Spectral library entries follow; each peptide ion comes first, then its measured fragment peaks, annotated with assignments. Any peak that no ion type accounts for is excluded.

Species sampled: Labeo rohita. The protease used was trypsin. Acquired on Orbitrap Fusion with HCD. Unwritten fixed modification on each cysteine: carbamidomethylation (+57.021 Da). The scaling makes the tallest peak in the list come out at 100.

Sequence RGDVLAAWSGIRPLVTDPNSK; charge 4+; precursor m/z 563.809
129.101=30 "y1-H2O+", 130.085=12 "y1-NH3+", 147.112=33 "y1+", 159.090=100 "W immonium", 234.143=15 "y2+"
428.220=46 "b4+", 445.238=94 "y4+", 541.303=36 "b5+", 612.340=53 "b6+", 648.866=20 "y12++"
655.388=18 "a7+", 683.379=100 "b7+", 692.376=79 "y13++", 785.413=24 "y14++", 1126.593=23 "b11+"
Confidence: 99%